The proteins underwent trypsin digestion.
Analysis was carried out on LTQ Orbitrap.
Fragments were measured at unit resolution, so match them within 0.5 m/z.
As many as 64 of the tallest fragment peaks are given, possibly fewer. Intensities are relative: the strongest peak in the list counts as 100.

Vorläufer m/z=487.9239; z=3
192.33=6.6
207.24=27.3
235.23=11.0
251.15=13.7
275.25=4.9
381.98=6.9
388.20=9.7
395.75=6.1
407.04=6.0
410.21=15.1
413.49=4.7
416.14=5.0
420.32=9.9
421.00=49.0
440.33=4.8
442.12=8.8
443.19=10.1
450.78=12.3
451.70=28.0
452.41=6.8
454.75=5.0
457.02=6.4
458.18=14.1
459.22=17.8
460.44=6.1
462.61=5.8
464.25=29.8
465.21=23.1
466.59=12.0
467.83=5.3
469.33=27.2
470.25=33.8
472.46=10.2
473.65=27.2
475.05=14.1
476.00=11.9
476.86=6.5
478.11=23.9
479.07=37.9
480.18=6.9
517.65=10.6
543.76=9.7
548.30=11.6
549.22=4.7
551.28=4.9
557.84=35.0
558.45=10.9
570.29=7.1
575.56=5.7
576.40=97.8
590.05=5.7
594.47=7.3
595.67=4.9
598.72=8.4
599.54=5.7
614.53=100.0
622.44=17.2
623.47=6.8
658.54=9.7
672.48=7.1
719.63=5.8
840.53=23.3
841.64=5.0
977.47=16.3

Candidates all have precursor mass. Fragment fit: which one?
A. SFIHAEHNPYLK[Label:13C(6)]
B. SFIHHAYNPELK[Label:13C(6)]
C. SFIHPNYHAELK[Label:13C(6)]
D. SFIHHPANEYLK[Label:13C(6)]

Answer: D (SFIHHPANEYLK[Label:13C(6)]).

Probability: 99%
What each peak is: a2 207.24; b2 235.23; b7^2+ 395.75; y10^3+ 410.21; y7^2+ 421.00; y11^3+ 459.22; b9^2+ 517.65; y9^2+ 557.84; y4 558.45; b10^2+ 598.72; y10^2+ 614.53; b5 622.44; b5 13C 623.47; y5 672.48; y7 840.53; y7 13C 841.64; y8 977.47